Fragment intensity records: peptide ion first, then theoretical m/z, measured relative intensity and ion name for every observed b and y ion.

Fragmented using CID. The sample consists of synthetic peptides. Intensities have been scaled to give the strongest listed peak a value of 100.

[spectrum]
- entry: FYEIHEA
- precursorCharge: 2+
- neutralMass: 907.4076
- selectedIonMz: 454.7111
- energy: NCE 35
peak;m/z;INTENSITY;annotation
1;311.139;32;b2
2;356.156;7;y3
3;381.177;2;y6(2+)
4;410.187;9;b6(2+)
5;440.182;10;b3
6;469.241;14;y4
7;553.266;2;b4
8;598.283;100;y5
9;690.325;2;b5
10;761.346;11;y6

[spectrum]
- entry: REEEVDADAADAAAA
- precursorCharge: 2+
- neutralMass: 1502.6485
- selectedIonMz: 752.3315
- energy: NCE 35
peak;m/z;INTENSITY;annotation
1;472.701;1;b8(2+)
2;489.230;1;y6
3;543.739;2;b10(2+)
4;544.236;2;b4
5;560.267;2;y7
6;601.252;6;b11(2+)
7;636.771;33;b12(2+)
8;643.305;6;b5
9;672.289;92;b13(2+)
10;675.294;2;y8
11;707.808;100;b14(2+)
12;758.332;2;b6
13;829.369;3;b7
14;861.358;2;y10
15;944.396;5;b8
16;1015.433;4;b9
17;1086.470;6;b10
18;1201.497;3;b11
19;1272.534;4;b12
20;1343.571;3;b13

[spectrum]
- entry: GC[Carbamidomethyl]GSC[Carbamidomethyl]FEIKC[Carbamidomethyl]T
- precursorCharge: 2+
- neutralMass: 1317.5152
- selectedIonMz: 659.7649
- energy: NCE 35
peak;m/z;INTENSITY;annotation
1;218.059;6;b2
2;275.081;1;b3
3;280.096;33;y2
4;362.113;3;b4
5;399.197;3;y6(2+)
6;408.191;91;y3
7;479.212;4;y7(2+)
8;520.220;4;b9(2+)
9;521.275;33;y4
10;522.144;15;b5
11;551.239;6;y9(2+)
12;600.236;63;b10(2+)
13;631.254;12;y10(2+)
14;650.318;100;y5
15;669.212;6;b6
16;797.386;15;y6
17;798.255;20;b7
18;911.339;74;b8
19;957.417;11;y7
20;1039.434;28;b9
21;1044.449;5;y8
22;1101.470;18;y9

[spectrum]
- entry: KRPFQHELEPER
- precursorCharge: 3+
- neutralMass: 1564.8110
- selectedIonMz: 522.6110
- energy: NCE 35
peak;m/z;INTENSITY;annotation
1;175.119;10;y1
2;201.111;1;y3(2+)
3;265.166;1;b4(2+)
4;285.203;8;b2
5;304.162;1;y2
6;329.195;2;b5(2+)
7;397.725;60;b6(2+)
8;401.214;53;y3
9;455.225;37;y7(2+)
10;462.246;71;b7(2+)
11;529.325;3;b4
12;530.257;18;y4
13;583.309;42;b9(2+)
14;631.836;3;b10(2+)
15;641.315;26;y10(2+)
16;643.341;100;y5
17;657.383;23;b5
18;696.357;28;b11(2+)
19;719.365;4;y11(2+)
20;772.384;49;y6
21;794.442;6;b6
22;909.442;8;y7

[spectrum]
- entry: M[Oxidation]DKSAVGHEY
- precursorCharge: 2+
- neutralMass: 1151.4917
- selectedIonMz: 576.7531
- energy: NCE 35
peak;m/z;INTENSITY;annotation
1;182.081;3;y1
2;263.070;3;b2
3;311.124;4;y2
4;381.674;1;y7(2+)
5;391.165;3;b3
6;421.695;22;b8(2+)
7;445.722;9;y8(2+)
8;448.183;5;y3
9;478.197;7;b4
10;486.216;100;b9(2+)
11;503.235;1;y9(2+)
12;505.204;15;y4
13;549.234;4;b5
14;604.273;6;y5
15;648.302;12;b6
16;675.310;5;y6
17;705.324;5;b7
18;762.342;12;y7
19;842.383;25;b8
20;890.437;4;y8
21;971.425;1;b9

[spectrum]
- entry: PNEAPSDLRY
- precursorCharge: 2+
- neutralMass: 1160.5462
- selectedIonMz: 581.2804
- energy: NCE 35
peak;m/z;INTENSITY;annotation
1;212.103;13;b2
2;338.182;3;y2
3;341.146;13;b3
4;375.693;2;y6(2+)
5;412.183;34;b4
6;451.266;40;y3
7;490.743;10;b9(2+)
8;509.235;2;b5
9;532.754;1;y9(2+)
10;566.293;4;y4
11;653.325;3;y5
12;711.294;24;b7
13;750.378;100;y6
14;821.415;27;y7
15;824.378;1;b8
16;950.458;18;y8
17;1064.501;6;y9

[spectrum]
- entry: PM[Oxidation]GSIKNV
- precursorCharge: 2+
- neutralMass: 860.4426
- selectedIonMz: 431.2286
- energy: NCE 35
peak;m/z;INTENSITY;annotation
1;232.129;36;y2
2;245.095;26;b2
3;302.117;8;b3
4;315.668;9;b6(2+)
5;360.224;12;y3
6;372.689;31;b7(2+)
7;382.702;21;y7(2+)
8;389.149;7;b4
9;473.308;3;y4
10;502.233;27;b5
11;560.340;3;y5
12;617.362;41;y6
13;630.328;100;b6
14;744.371;2;b7
15;764.397;11;y7

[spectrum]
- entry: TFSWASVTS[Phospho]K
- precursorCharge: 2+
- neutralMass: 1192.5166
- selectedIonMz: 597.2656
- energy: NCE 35
peak;m/z;INTENSITY;annotation
1;249.123;36;b2
2;314.111;5;y2
3;336.155;9;b3
4;415.159;11;y3
5;429.691;3;y7(2+)
6;473.208;9;y8(2+)
7;514.227;9;y4
8;522.235;7;b4
9;546.742;6;y9(2+)
10;672.296;40;y6
11;680.304;3;b6
12;779.372;2;b7
13;858.376;20;y7
14;945.408;100;y8
15;1047.418;2;b9

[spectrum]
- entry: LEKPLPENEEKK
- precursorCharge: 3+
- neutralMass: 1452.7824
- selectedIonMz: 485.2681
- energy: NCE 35
peak;m/z;INTENSITY;annotation
1;147.113;2;y1
2;243.134;21;b2
3;275.208;1;y2
4;291.186;3;b5(2+)
5;324.172;4;y5(2+)
6;339.713;19;b6(2+)
7;371.229;7;b3
8;388.693;1;y6(2+)
9;404.250;25;y3
10;437.219;93;y7(2+)
11;461.256;10;b8(2+)
12;468.282;13;b4
13;493.761;2;y8(2+)
14;525.777;2;b9(2+)
15;533.293;11;y4
16;542.288;26;y9(2+)
17;581.366;37;b5
18;590.298;3;b10(2+)
19;606.335;100;y10(2+)
20;647.336;35;y5
21;654.346;10;b11(2+)
22;670.856;93;y11(2+)
23;678.419;3;b6
24;776.378;12;y6
25;807.461;6;b7
26;873.431;7;y7
27;1083.568;2;y9

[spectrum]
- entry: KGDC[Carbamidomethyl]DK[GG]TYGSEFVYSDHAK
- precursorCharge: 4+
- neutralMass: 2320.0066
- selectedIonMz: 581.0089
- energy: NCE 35
peak;m/z;INTENSITY;annotation
1;186.124;2;b2
2;218.150;2;y2
3;235.622;3;y4(2+)
4;279.138;1;y5(2+)
5;301.151;1;b3
6;355.209;7;y3
7;360.669;22;y6(2+)
8;361.491;9;b8(3+)
9;394.852;1;y10(3+)
10;409.677;1;b6(2+)
11;410.203;14;y7(2+)
12;452.523;2;b11(3+)
13;460.201;7;b7(2+)
14;461.181;2;b4
15;468.214;3;y12(3+)
16;470.236;10;y4
17;483.738;21;y8(2+)
18;501.545;51;b12(3+)
19;501.897;11;y13(3+)
20;534.568;4;b13(3+)
21;541.732;6;b8(2+)
22;548.259;13;y9(2+)
23;557.268;45;y5
24;570.243;14;b9(2+)
25;588.923;2;b14(3+)
26;591.775;3;y10(2+)
27;613.759;10;b10(2+)
28;617.933;2;b15(3+)
29;620.286;8;y11(2+)
30;620.951;5;y15(3+)
31;674.295;4;y16(3+)
32;678.280;55;b11(2+)
33;701.817;25;y12(2+)
34;712.637;3;y17(3+)
35;720.331;100;y6
36;725.641;9;b18(3+)
37;731.644;7;y18(3+)
38;752.341;98;y13(2+)
39;801.349;25;b13(2+)
40;818.346;5;b6
41;819.400;16;y7
42;882.880;5;b14(2+)
43;919.394;7;b7
44;966.468;3;y8
45;983.910;2;b16(2+)

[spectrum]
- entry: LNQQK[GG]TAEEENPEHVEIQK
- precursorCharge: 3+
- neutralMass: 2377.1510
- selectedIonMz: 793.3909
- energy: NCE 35
peak;m/z;INTENSITY;annotation
1;228.134;2;b2
2;259.153;2;y4(2+)
3;275.171;3;y2
4;356.193;6;b3
5;377.216;8;y6(2+)
6;388.255;14;y3
7;441.738;2;y7(2+)
8;449.741;5;b7(2+)
9;484.251;11;b4
10;490.264;38;y8(2+)
11;514.262;3;b8(2+)
12;517.298;20;y4
13;547.285;46;y9(2+)
14;611.807;17;y10(2+)
15;616.366;15;y5
16;643.305;9;b10(2+)
17;676.328;22;y11(2+)
18;700.326;12;b11(2+)
19;726.389;18;b5
20;740.849;18;y12(2+)
21;753.425;32;y6
22;776.368;77;y13(2+)
23;827.437;100;b6
24;881.903;9;b14(2+)
25;882.468;14;y7
26;898.474;8;b7
27;931.437;12;b15(2+)
28;947.961;48;y15(2+)
29;979.521;58;y8
30;995.959;14;b16(2+)
31;1011.990;40;y16(2+)
32;1027.517;6;b8
33;1052.501;22;b17(2+)
34;1076.019;14;y17(2+)
35;1093.564;17;y9
36;1116.530;37;b18(2+)
37;1133.041;2;y18(2+)
38;1156.559;5;b9
39;1222.606;5;y10
40;1285.602;8;b10
41;1351.649;3;y11
42;1399.645;8;b11
43;1480.691;2;y12

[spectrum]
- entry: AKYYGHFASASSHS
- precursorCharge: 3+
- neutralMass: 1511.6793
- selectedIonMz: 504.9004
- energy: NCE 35
peak;m/z;INTENSITY;annotation
1;200.139;12;b2
2;243.109;2;y2
3;330.141;1;y3
4;360.677;12;b6(2+)
5;363.203;5;b3
6;397.177;3;y8(2+)
7;417.173;5;y4
8;434.211;19;b7(2+)
9;465.707;5;y9(2+)
10;469.730;50;b8(2+)
11;488.210;6;y5
12;494.218;8;y10(2+)
13;513.246;2;b9(2+)
14;526.266;1;b4
15;548.764;3;b10(2+)
16;575.242;35;y6
17;583.287;2;b5
18;592.280;2;b11(2+)
19;635.796;3;b12(2+)
20;646.279;20;y7
21;657.281;100;y12(2+)
22;704.326;2;b13(2+)
23;720.346;12;b6
24;721.328;6;y13(2+)
25;793.348;10;y8
26;987.428;2;y10

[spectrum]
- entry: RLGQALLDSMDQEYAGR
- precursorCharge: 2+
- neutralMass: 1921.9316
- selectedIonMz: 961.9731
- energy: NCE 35
peak;m/z;INTENSITY;annotation
1;455.272;2;b4
2;466.241;11;y4
3;526.310;3;b5
4;543.292;2;b10(2+)
5;586.238;2;y10(2+)
6;595.283;4;y5
7;639.394;3;b6
8;642.780;2;y11(2+)
9;699.322;1;y12(2+)
10;723.342;66;y6
11;729.356;3;b13(2+)
12;752.478;9;b7
13;810.888;1;b14(2+)
14;827.380;1;y15(2+)
15;838.369;5;y7
16;846.406;3;b15(2+)
17;867.505;99;b8
18;874.917;2;b16(2+)
19;883.923;8;y16(2+)
20;954.537;4;b9
21;969.409;2;y8
22;1056.442;100;y9
23;1085.577;4;b10
24;1171.468;12;y10
25;1200.604;87;b11
26;1284.552;6;y11
27;1328.663;5;b12
28;1397.637;5;y12
29;1457.705;14;b13
30;1468.674;3;y13
31;1596.732;1;y14
32;1620.769;2;b14
33;1653.754;4;y15
34;1748.827;4;b16
35;1766.838;4;y16

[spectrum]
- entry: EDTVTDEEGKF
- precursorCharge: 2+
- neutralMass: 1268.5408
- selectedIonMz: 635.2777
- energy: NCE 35
peak;m/z;INTENSITY;annotation
1;245.077;3;b2
2;294.181;12;y2
3;346.124;7;b3
4;351.203;16;y3
5;362.661;2;y6(2+)
6;413.185;2;y7(2+)
7;445.193;8;b4
8;462.719;6;y8(2+)
9;480.245;15;y4
10;513.243;5;y9(2+)
11;546.241;10;b5
12;552.738;10;b10(2+)
13;570.756;1;y10(2+)
14;609.288;15;y5
15;661.268;10;b6
16;724.315;33;y6
17;790.310;4;b7
18;825.362;100;y7
19;919.353;7;b8
20;924.431;13;y8
21;976.374;7;b9
22;1025.479;12;y9
23;1104.469;16;b10